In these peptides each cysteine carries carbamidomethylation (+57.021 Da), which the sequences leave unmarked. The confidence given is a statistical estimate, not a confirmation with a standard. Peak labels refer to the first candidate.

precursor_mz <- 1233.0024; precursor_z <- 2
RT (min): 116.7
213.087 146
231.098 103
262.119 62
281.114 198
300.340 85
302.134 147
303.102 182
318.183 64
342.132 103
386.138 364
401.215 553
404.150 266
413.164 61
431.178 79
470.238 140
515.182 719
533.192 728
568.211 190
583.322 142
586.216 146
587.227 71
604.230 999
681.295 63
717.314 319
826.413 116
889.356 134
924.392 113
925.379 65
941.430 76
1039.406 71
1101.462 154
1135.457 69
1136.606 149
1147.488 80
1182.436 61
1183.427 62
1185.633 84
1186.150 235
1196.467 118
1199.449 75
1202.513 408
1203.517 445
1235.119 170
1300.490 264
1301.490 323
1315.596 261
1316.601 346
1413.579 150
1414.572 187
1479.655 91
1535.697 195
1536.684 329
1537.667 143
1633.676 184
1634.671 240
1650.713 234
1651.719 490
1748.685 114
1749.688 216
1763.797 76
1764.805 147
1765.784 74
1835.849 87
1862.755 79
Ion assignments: {"213.09": "int. ET-H2O", "231.10": "int. ET", "302.13": "int. TEA", "303.10": "b(2)", "386.14": "b(3)-H2O", "401.22": "y(3)", "404.15": "b(3)", "431.18": "int. ETEA", "470.24": "y(4)-H3PO4", "515.18": "b(4)-H2O", "533.19": "b(4)", "568.21": "y(4)", "583.32": "y(5)-H3PO4", "586.22": "b(5)-H2O", "604.23": "b(5)", "681.30": "y(5)", "717.31": "b(6)", "826.41": "y(7)-H3PO4", "889.36": "b(8)", "924.39": "y(7)", "941.43": "y(8)-H3PO4", "1039.41": "y(8)", "1101.46": "y(9)-H3PO4", "1147.49": "b(10)-H2O", "1182.44": "y(9)-NH3", "1199.45": "y(9)", "1202.51": "y(10)-H3PO4", "1203.52": "y(10)-H3PO4+i", "1300.49": "y(10)", "1301.49": "y(10)+i", "1315.60": "y(11)-H3PO4", "1316.60": "y(11)-H3PO4+i", "1413.58": "y(11)", "1414.57": "y(11)+i", "1535.70": "y(13)-H3PO4", "1633.68": "y(13)", "1634.67": "y(13)+i", "1650.71": "y(14)-H3PO4", "1748.69": "y(14)", "1749.69": "y(14)+i", "1763.80": "y(15)-H3PO4", "1764.81": "y(15)-H3PO4+i"}
Suggested sequence: [+42.0106]-METEAIDGYITCDNELS[+79.9663]PER - confident, 99%
Modified residues: acetylation on the N-terminus and phosphorylation on S17 | Formula: C98H154N25O43PS2 | Mass error: +3.7 ppm | Explained intensity: 78% | Bond coverage: 15 of 19 | Protein: Zinc finger protein Helios (IKZF2, Q9UKS7) | Location: 1-20 | Organism: Homo sapiens | Observed mass: 2463.990 Da | Order not shown by the fragments: M1-E2, N14-E15, P18-R20

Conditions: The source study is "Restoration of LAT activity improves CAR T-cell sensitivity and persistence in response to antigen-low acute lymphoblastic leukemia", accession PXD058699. Derived from Homo sapiens. Recorded for this sample: strain: Jurkat (CD22BBz CAR clone) co-incubated with NALM6; material: cells; time: 15 min co-incubation; extract: phosphopeptides (TiO2 and Fe-NTA enrichment); fraction: high pH fraction 6. Protease for the digest: trypsin. Instrument and fragmentation method: Q Exactive HF-X, HCD.